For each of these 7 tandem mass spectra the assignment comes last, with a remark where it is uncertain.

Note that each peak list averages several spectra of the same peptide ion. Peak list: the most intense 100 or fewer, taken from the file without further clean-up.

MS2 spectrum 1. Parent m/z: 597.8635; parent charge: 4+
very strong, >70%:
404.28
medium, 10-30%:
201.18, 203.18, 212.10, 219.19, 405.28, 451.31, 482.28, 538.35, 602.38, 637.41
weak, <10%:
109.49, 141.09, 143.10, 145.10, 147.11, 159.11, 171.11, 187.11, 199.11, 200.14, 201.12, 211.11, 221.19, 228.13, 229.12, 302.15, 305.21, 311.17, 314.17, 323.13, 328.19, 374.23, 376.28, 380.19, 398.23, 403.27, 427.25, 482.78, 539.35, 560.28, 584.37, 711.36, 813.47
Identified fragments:
451.31  y(1)
538.35  y(2)
637.41  y(3)
404.28  b(1)
602.38  b(3)
813.47  b(5)
374.23  y(4)-H2O++
584.37  b(3)-H2O
376.28  a(1)
159.11  internal VS-CO
171.11  internal PT-CO
187.11  internal VS
199.11  internal PT
200.14  internal VQ-CO
201.12  internal DL-CO
212.10  internal PN
228.13  internal VQ
229.12  internal DL
311.17  internal PNV
314.17  internal VVD
328.19  internal VDL
427.25  internal VVDL
305.21  tag ion
405.28  b(1) iso1
539.35  y(2) iso1
Candidate: (itraq8)-VPTPNVSVVDLVVQVSK(itraq8) (0.90)
Residues whose order the peaks leave open: P2-T3, P4-N5, V6-Q14

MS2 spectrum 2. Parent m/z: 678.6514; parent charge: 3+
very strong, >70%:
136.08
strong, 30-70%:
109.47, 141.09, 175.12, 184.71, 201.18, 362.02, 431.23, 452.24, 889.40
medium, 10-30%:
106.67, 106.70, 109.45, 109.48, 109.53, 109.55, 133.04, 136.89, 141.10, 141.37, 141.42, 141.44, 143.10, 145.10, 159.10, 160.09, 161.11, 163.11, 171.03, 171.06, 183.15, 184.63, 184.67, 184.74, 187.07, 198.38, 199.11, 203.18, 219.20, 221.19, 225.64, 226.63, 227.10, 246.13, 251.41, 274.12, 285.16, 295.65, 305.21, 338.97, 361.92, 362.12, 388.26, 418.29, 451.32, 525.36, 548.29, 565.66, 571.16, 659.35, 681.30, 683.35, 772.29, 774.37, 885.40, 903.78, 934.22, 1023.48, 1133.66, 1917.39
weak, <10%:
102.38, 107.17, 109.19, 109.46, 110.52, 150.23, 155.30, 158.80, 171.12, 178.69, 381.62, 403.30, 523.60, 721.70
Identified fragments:
175.12  y(1)
431.23  y(5)
659.35  y(7)
774.37  y(8)
889.40  y(9)
452.24  b(1)
772.29  b(3)
885.40  b(4)
133.04  Imm-C(cam)
305.21  tag ion
Candidate: (itraq8)-M(ox)C(cam)C(cam)LFIN(deam)DLDAGAGR (0.90)
Residues whose order the peaks leave open: F5-I6, L9-D10, A11-G14

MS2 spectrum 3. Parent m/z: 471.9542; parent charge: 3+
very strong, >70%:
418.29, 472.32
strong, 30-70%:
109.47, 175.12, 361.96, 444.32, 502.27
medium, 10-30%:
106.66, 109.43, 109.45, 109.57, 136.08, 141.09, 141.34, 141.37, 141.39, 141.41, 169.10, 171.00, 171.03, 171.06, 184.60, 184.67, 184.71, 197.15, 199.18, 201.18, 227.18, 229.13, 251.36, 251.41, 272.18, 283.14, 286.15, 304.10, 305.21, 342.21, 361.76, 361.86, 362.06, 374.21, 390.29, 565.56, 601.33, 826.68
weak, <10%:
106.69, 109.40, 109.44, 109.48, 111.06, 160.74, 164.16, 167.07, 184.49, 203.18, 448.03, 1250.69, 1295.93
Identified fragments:
175.12  y(1)
374.21  y(3)
502.27  y(4)
601.33  y(5)
418.29  b(1)
286.15  y(2)-NH3
283.14  internal PAN
305.21  tag ion
Candidate: (itraq8)-LPANLVQAQR (0.99)
Residues whose order the peaks leave open: P2-L5, A8-Q9

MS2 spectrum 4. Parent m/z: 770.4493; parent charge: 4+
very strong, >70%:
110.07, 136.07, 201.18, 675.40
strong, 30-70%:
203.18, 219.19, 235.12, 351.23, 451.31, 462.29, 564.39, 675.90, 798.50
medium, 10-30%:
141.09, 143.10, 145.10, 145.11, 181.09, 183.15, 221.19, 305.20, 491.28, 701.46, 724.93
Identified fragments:
451.31  y(1)
564.39  y(2)
701.46  y(3)
351.23  y(3)++
798.50  y(4)
491.28  b(1)
462.29  b(2)++
675.40  b(6)++
724.93  b(7)++
235.12  internal PH
110.07  Imm-H
136.07  Imm-Y
305.20  tag ion
675.90  b(6)++ iso1
Candidate: (itraq8)-WK(itraq8)PLTDVVDGYSPTLPHLK(itraq8) (0.90)
Residues whose order the peaks leave open: P3-D6, V8-L15

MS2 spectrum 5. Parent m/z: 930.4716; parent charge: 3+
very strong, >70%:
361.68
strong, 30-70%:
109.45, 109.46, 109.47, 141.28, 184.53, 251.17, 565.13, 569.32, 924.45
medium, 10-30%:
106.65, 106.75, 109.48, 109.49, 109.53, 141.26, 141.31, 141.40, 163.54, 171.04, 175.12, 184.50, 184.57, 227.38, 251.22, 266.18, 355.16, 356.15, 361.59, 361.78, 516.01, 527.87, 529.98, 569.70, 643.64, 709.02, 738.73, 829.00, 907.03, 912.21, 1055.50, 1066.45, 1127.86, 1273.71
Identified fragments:
175.12  y(1)
569.32  b(2)
924.45  b(5)
1055.50  b(6)
Candidate: (itraq8)-TYPEEMIQTGISTIDVM(ox)NSIAR (0.60)

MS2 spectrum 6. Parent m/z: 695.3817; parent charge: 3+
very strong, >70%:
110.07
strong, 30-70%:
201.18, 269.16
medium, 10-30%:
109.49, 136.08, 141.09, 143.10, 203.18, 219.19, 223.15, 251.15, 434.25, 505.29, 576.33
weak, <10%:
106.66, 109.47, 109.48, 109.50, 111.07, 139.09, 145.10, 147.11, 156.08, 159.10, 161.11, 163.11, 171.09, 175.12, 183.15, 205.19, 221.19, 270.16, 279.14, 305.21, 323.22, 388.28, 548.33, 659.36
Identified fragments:
269.16  y(2)
434.25  b(1)
505.29  b(2)
576.33  b(3)
251.15  y(2)-H2O
659.36  b(4)-CH4SO
548.33  a(3)
110.07  Imm-H
136.08  Imm-Y
305.21  tag ion
111.07  Imm-H iso1
270.16  y(2) iso1
Candidate: (itraq8)-EAAM(ox)ATYDK(itraq8)PIHI (0.90)
Residues whose order the peaks leave open: M4-I11, H12-I13

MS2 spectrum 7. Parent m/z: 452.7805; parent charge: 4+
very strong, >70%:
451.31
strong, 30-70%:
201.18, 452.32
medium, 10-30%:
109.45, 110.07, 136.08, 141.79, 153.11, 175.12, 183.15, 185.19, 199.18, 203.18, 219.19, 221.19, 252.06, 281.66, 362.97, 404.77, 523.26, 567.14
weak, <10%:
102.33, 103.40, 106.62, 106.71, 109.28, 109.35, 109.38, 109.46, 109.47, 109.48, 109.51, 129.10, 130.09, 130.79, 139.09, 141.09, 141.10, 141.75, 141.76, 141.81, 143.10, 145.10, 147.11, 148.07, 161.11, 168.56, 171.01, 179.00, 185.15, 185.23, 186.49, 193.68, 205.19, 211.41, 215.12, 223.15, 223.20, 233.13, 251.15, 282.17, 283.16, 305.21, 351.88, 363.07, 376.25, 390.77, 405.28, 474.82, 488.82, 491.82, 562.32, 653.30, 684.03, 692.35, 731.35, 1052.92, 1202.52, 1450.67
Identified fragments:
175.12  y(1)
523.26  y(5)
376.25  b(1)
404.77  b(2)++
488.82  b(4)++
136.08  Imm-Y
305.21  tag ion
405.28  b(2)++ iso1
Candidate: (itraq8)-AK(itraq8)PAVPIGGAYR (0.90)
Residues whose order the peaks leave open: P3-A4, V5-I7, G8-Y11

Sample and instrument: Material from Arabidopsis thaliana was analysed. MS/MS fragmentation: HCD.